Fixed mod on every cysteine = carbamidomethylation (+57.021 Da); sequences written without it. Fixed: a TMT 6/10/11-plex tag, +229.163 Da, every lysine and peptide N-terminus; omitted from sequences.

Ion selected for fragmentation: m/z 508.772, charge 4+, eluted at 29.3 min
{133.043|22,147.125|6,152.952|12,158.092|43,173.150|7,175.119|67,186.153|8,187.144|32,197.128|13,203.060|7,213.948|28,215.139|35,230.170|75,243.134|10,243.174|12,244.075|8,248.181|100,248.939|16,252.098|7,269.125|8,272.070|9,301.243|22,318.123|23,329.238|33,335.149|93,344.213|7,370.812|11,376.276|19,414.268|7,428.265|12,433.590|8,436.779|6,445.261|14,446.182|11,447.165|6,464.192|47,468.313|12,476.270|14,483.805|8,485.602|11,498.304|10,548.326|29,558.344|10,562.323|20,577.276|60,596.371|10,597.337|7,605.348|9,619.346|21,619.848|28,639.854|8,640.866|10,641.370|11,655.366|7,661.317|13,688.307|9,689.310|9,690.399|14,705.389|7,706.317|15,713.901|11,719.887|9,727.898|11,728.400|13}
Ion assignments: immonium C(cam) = 133.043 | y1-NH3 = 158.092 | y1 = 175.119 | internal LE-CO = 215.139 | tag ion = 230.170 | internal LE = 243.134 | b2(2+) = 243.174 | a1 = 301.243 | y2-NH3 = 318.123 | b1 = 329.238 | y2 = 335.149 | b5(2+) = 428.265 | y3-H2O = 446.182 | y3-NH3 = 447.165 | y3 = 464.192 | b2-NH3 = 468.313 | b10(3+) = 485.602 | b7-NH3(2+) = 562.323 | y4 = 577.276 | b3-NH3 = 596.371 | b8-NH3(2+) = 619.346 | b8-NH3(2+) iso1 = 619.848 | y5-H2O = 688.307 | y5-H2O iso1 = 689.310 | y5 = 706.317 | b10(2+) = 727.898 | b10(2+) iso1 = 728.400
Candidate: VRQLERENAELECR as its M+1 isotope (very likely, 85%); alternatively VRQLEQENTQLECR (long shot, 5%)
The evidence is split between these peptides.
Modified residues: only the fixed ones; Formula: C80[13C]4H144N27[15N]O28S; Matched intensity: 59%; Residues the ladder does not order: Q3-E5, R6-A9

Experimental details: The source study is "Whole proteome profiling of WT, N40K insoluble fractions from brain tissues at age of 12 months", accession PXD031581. Sample origin: Mus musculus. Enzyme: trypsin. MS2 spectra: HCD, acquired on Q Exactive HF.